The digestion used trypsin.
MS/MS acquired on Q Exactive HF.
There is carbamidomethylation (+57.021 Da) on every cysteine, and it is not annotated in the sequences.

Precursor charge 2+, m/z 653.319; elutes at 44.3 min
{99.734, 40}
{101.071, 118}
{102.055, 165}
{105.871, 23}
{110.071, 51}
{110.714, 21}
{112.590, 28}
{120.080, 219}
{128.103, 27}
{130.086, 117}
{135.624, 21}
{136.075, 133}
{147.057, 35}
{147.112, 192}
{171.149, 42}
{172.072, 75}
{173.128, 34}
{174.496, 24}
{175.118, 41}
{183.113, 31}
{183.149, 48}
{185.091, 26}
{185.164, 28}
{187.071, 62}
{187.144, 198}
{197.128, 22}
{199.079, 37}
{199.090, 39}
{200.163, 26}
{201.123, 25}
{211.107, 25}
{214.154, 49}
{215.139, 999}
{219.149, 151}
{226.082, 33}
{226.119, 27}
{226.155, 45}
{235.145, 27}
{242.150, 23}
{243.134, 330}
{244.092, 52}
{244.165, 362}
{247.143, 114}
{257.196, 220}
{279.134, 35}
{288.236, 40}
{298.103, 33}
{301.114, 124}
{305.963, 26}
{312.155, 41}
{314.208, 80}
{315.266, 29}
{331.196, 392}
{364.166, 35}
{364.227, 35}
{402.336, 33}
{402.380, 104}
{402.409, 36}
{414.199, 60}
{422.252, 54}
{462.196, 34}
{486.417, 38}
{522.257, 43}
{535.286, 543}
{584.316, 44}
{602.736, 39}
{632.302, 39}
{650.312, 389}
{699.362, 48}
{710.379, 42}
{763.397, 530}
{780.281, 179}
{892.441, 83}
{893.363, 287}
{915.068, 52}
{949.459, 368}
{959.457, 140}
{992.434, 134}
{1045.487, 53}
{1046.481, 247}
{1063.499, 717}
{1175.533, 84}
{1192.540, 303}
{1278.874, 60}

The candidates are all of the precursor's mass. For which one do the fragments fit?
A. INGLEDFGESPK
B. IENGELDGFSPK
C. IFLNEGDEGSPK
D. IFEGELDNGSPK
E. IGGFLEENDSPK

Select B (IENGELDGFSPK).

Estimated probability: 99%
Interpreted peaks:
215.139 → a2
1063.499 → y10
535.286 → y5
763.397 → y7
331.196 → y3
650.312 → y6
949.459 → y9
244.165 → y2
243.134 → b2
1192.540 → y11
1046.481 → y10-NH3
120.080 → immonium F
147.112 → y1
102.055 → immonium E
301.114 → ENG internal
130.086 → y1-NH3
892.441 → y8
172.072 → NG internal
187.071 → GE internal
414.199 → b4
1045.487 → y10-H2O
244.092 → EN internal
226.155 → y2-H2O
632.302 → y6-H2O
226.082 → EN-H2O internal
185.091 → SP internal